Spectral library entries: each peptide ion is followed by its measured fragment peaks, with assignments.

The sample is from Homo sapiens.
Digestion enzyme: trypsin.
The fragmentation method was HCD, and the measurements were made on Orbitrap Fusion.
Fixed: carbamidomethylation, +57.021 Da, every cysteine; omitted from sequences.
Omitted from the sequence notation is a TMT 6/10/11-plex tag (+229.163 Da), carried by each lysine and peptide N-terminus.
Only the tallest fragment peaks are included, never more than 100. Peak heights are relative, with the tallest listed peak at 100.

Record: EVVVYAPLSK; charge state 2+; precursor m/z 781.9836
[
120.080 | 6
133.042 | 2
136.075 | 7 "imm. Y"
171.148 | 2 "VV-CO internal"
173.149 | 6
175.118 | 4
175.155 | 3
176.159 | 3
183.148 | 3 "PL-CO internal"
186.152 | 4
188.159 | 5
199.144 | 3 "VV internal"
211.143 | 2 "PL internal"
212.103 | 1
213.086 | 1
221.128 | 1
226.120 | 3
226.276 | 4
229.165 | 2
230.169 | 75 "tag ion"
248.180 | 9
263.138 | 2 "VY internal"
298.175 | 2 "PLS internal"
298.210 | 2 "VVV internal"
299.679 | 4
301.206 | 1
305.179 | 1
309.190 | 2
315.259 | 1
330.269 | 2
331.216 | 21 "a1"
334.175 | 2 "VYA internal"
343.253 | 1
358.211 | 3
359.211 | 66 "b1"
362.205 | 2 "VVY internal"
376.275 | 25 "y1"
386.265 | 2
404.732 | 1
430.285 | 20 "a2"
432.244 | 2
444.278 | 1
445.291 | 1 "y2-H2O"
457.286 | 4
458.280 | 71 "b2"
463.306 | 28 "y2"
482.772 | 1
501.304 | 1
505.295 | 3
515.315 | 4
518.302 | 4
518.794 | 2
519.325 | 4
529.353 | 13 "a3"
556.350 | 5
557.348 | 84 "b3"
574.832 | 2
576.395 | 5 "y3"
581.320 | 2
586.358 | 2
590.362 | 1
598.348 | 12
628.423 | 6 "a4"
631.856 | 2
633.828 | 2
640.362 | 2
655.428 | 7 "y4-H2O"
656.416 | 66 "b4"
666.342 | 2
668.356 | 3
672.442 | 4
673.442 | 100 "y4"
696.369 | 3
696.881 | 1
726.466 | 1 "y5-H2O"
743.459 | 2
744.480 | 39 "y5"
754.431 | 2
757.435 | 2
772.971 | 1 "precursor-H2O++"
791.484 | 8 "a5"
818.482 | 3
819.480 | 45 "b5"
821.473 | 1
862.529 | 3
889.524 | 2 "y6-H2O"
890.516 | 33 "b6"
892.510 | 1
906.538 | 2
907.542 | 34 "y6"
969.522 | 1
1006.611 | 21 "y7"
1100.661 | 2 "b8"
1105.681 | 13 "y8"
1204.746 | 6 "y9"
1333.783 | 3
1404.835 | 7
1405.829 | 8
1407.833 | 8
1408.836 | 12
]
Probability: 0.99

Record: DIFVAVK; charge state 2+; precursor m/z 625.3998
[
120.080 | 11 "imm. F"
120.800 | 2
136.075 | 14
149.711 | 2
156.122 | 2
159.091 | 8
171.113 | 2 "VA internal"
173.149 | 6
175.119 | 5
175.156 | 4
176.159 | 4
183.149 | 10
186.154 | 6
188.160 | 7
219.149 | 5 "FV-CO internal"
226.119 | 3
226.276 | 15
229.165 | 3
230.170 | 100 "tag ion"
247.144 | 3 "FV internal"
248.180 | 10
251.150 | 3
261.159 | 5 "IF internal"
273.212 | 15
297.159 | 2
301.164 | 2
315.260 | 2
318.178 | 3
326.171 | 9
343.253 | 4
344.200 | 3
345.196 | 84 "b1"
358.269 | 4
360.227 | 4 "IFV internal"
370.733 | 4
375.273 | 2
376.185 | 3
376.275 | 71 "y1"
393.782 | 4
396.219 | 2
401.725 | 3
414.289 | 4
429.281 | 5
430.286 | 22 "a2"
433.297 | 7
458.281 | 41 "b2"
475.344 | 31 "y2"
477.323 | 3
485.750 | 5
487.310 | 3
490.318 | 18
512.263 | 3
520.787 | 2
546.381 | 47 "y3"
550.277 | 3
554.352 | 13
561.347 | 2
562.337 | 4
572.367 | 2
575.870 | 6
577.353 | 17 "a3"
589.867 | 3
592.358 | 3
598.802 | 3
601.353 | 3
602.372 | 5
603.396 | 14
604.358 | 3
605.349 | 71 "b3"
616.390 | 3 "precursor-H2O++"
619.329 | 2
635.395 | 3
643.396 | 9
645.449 | 27 "y4"
663.330 | 3
664.351 | 4
676.427 | 9 "a4"
704.418 | 48 "b4"
740.464 | 3
774.460 | 3
775.455 | 40 "b5"
778.467 | 2
792.520 | 26 "y5"
805.434 | 4
806.457 | 7
833.434 | 7
835.478 | 3
854.507 | 3
874.524 | 16 "b6"
877.494 | 4
892.526 | 4
905.599 | 13 "y6"
1003.597 | 2
1016.469 | 4
1020.629 | 10
1077.634 | 3
1091.672 | 12
1092.661 | 37
1095.672 | 26
1099.548 | 3
]
Probability: 0.99